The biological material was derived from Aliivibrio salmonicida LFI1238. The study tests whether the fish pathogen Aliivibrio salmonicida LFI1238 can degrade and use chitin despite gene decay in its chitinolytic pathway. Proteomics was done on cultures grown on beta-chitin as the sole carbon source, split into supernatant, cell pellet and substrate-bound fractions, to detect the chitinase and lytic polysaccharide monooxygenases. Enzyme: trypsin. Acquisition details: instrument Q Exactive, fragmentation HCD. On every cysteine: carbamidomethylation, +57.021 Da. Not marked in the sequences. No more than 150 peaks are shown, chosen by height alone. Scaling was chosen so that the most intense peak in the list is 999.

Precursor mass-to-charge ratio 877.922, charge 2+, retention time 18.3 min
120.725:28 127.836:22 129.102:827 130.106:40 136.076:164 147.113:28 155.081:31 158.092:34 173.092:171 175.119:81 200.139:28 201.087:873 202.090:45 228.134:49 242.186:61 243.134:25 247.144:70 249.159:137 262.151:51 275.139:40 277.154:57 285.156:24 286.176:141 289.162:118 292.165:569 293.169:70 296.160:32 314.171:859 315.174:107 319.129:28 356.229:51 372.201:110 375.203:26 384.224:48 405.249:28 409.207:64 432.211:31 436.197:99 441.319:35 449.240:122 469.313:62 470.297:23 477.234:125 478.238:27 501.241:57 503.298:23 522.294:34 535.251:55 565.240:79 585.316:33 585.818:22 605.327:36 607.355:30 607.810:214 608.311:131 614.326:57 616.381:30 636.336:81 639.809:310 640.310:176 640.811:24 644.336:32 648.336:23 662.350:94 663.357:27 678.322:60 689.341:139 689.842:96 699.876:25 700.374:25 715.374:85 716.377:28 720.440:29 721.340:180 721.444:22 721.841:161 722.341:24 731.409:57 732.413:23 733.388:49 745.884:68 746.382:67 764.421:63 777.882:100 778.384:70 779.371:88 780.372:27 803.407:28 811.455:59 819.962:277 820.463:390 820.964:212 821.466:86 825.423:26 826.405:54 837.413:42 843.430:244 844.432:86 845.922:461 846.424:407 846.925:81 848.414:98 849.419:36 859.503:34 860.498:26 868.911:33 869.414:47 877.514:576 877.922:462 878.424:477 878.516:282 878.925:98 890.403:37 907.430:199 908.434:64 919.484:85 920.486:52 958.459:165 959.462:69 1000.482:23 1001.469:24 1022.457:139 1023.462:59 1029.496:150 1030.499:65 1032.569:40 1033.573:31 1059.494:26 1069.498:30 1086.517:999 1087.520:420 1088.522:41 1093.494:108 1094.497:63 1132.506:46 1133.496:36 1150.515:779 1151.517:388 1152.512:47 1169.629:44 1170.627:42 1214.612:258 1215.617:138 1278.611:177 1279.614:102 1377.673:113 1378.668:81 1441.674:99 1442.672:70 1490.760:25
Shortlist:
1. AEIYKGADQTLEM[Oxidation]GGR - 99%
Mods: oxidation on M13
Monoisotopic mass: 1753.8305 Da
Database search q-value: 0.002
Protein match: Major outer membrane protein OmpU (ompU, B6END2)
Peptide ends: one end was not made by the enzyme
Residues whose order the peaks leave open: A1-E2
Marked peaks: Y immonium at 136.08, y1-NH3 at 158.09, a2 at 173.09, y1 at 175.12, b2 at 201.09, b2 M+1 at 202.09, internal EI at 243.13, internal IY-CO at 249.16, internal IY at 277.15, a3 at 286.18, y3 at 289.16, internal YK at 292.17, internal YK M+1 at 293.17, b3-H2O at 296.16, b3 at 314.17, b3 M+1 at 315.17, y4-CH4SO at 372.20, internal IYK at 405.25, y4 at 436.20, a4 at 449.24, b4 at 477.23, b4 M+1 at 478.24, y5-CH4SO at 501.24, y5 at 565.24, b5 at 605.33, y12-CH4SO²⁺ at 607.81, y12-CH4SO²⁺ M+1 at 608.31, y6-CH4SO at 614.33, y12²⁺ at 639.81, y12²⁺ M+1 at 640.31, y12²⁺ M+2 at 640.81, b6-H2O at 644.34, b6 at 662.35, b6 M+1 at 663.36, y6 at 678.32, y13-CH4SO²⁺ at 689.34, y13-CH4SO²⁺ M+1 at 689.84, b7-H2O at 715.37, b7-H2O M+1 at 716.38, y13²⁺ at 721.34, y13²⁺ M+1 at 721.84, y13²⁺ M+2 at 722.34, b7 at 733.39, y14-CH4SO²⁺ at 745.88, y14-CH4SO²⁺ M+1 at 746.38, y14²⁺ at 777.88, y14²⁺ M+1 at 778.38, y7 at 779.37, y7 M+1 at 780.37, y8-CH4SO at 843.43, y8-CH4SO M+1 at 844.43, precursor-CH4SO²⁺ at 845.92, precursor-CH4SO²⁺ M+1 at 846.42, precursor-CH4SO²⁺ M+2 at 846.93, b8 at 848.41, b8 M+1 at 849.42, precursor-H2O²⁺ at 868.91, precursor-NH3²⁺ at 869.41, precursor²⁺ at 877.92, precursor²⁺ M+1 at 878.42, precursor²⁺ M+2 at 878.93, y8-NH3 at 890.40, y8 at 907.43, y8 M+1 at 908.43, b9-H2O at 958.46, b9-H2O M+1 at 959.46, y9 at 1022.46, y9 M+1 at 1023.46, y10-CH4SO at 1029.50, y10-CH4SO M+1 at 1030.50, y11-CH4SO at 1086.52, y11-CH4SO M+1 at 1087.52, y11-CH4SO M+2 at 1088.52, y10 at 1093.49, y10 M+1 at 1094.50, y11-H2O at 1132.51, y11 at 1150.52, y11 M+1 at 1151.52, y11 M+2 at 1152.51, y12-CH4SO at 1214.61, y12-CH4SO M+1 at 1215.62, y12 at 1278.61, y12 M+1 at 1279.61, y13-CH4SO at 1377.67, y13-CH4SO M+1 at 1378.67, y13 at 1441.67, y13 M+1 at 1442.67, y14-CH4SO at 1490.76